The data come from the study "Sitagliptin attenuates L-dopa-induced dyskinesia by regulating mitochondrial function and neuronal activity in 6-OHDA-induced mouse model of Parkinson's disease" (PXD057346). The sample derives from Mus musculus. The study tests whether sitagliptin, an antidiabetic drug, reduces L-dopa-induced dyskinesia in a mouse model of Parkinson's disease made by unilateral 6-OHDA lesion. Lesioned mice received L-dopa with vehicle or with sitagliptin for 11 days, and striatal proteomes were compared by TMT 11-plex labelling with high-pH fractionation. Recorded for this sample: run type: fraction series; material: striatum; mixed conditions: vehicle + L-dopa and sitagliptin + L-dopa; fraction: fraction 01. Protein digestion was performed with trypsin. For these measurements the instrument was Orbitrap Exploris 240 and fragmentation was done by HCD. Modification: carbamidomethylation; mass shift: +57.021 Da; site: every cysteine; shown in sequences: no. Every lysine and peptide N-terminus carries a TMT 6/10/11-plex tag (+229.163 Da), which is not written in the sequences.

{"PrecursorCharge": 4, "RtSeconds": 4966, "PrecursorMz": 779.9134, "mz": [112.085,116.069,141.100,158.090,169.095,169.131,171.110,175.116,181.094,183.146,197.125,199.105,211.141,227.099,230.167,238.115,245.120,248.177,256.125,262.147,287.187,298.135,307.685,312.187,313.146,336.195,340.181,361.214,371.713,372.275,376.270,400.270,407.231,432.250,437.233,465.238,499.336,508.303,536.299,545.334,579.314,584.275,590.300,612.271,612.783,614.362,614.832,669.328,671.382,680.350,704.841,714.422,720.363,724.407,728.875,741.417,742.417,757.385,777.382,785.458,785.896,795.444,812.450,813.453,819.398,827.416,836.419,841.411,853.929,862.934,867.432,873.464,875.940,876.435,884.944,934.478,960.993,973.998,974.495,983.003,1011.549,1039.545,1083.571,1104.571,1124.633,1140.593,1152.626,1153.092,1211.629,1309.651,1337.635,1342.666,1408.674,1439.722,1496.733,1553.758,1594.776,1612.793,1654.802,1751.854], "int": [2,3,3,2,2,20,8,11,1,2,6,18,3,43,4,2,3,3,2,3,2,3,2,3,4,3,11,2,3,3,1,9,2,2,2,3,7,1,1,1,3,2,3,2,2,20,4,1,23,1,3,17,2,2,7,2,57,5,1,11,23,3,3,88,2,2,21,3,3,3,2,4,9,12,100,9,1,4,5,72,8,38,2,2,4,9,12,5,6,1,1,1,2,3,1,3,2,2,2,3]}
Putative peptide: GIVN(+0.98)GAAPELPVPTGGPMAGAREQALAVSR (99%)
Protein: V-type proton ATPase subunit B, brain isoform (Atp6v1b2, P62814)
Residues: 8-37
Taxon: Mus musculus
Observed mass: 3115.624 Da
Order not fixed by the main ion series: P8-E9, G20-R22, E23-A25
Ions assigned: 112.085 -> imm. R-NH3, 141.100 -> internal AP-CO, 158.090 -> y1-NH3, 169.095 -> internal AP, 169.131 -> internal PV-CO, 171.110 -> internal AV, 175.116 -> y1, 181.094 -> internal PT-H2O, 183.146 -> internal LP-CO, 197.125 -> internal PV, 199.105 -> internal PT, 211.141 -> internal LP, 227.099 -> internal PE, 230.167 -> intact tag, 238.115 -> internal PTG-H2O, 245.120 -> y2-NH3, 256.125 -> internal PTG, 262.147 -> y2, 287.187 -> b1, 298.135 -> internal APE, 313.146 -> internal PTGG, 340.181 -> internal PEL, 361.214 -> y3, 372.275 -> a2, 400.270 -> b2, 432.250 -> y4, 437.233 -> y8++, 499.336 -> b3, 536.299 -> internal PELPV, 545.334 -> y5, 579.314 -> y11++, 590.300 -> y18+++, 614.362 -> b4, 614.832 -> y12++, 671.382 -> b5, 680.350 -> y13++, 714.422 -> a6, 720.363 -> y14-NH3++, 724.407 -> b6-H2O, 728.875 -> y14++, 742.417 -> b6, 757.385 -> y15++, 777.382 -> y16-NH3++, 785.458 -> a7, 785.896 -> y16++, 795.444 -> b7-H2O, 813.453 -> b7, 827.416 -> y17-H2O++, 836.419 -> y17++, 873.464 -> y8, 875.940 -> y18-H2O++, 876.435 -> y18-NH3++, 884.944 -> y18++, 934.478 -> y19++, 973.998 -> y20-H2O++, 974.495 -> y20-NH3++, 983.003 -> y20++, 1011.549 -> y9-H2O, 1039.545 -> b9, 1083.571 -> y10-NH3, 1124.633 -> a10, 1140.593 -> y11-NH3, 1152.626 -> b10, 1211.629 -> y12-NH3, 1309.651 -> y27++, 1342.666 -> y13-NH3, 1439.722 -> y14-NH3, 1496.733 -> y15-NH3, 1553.758 -> y16-NH3, 1654.802 -> y17-NH3, 1751.854 -> y18-NH3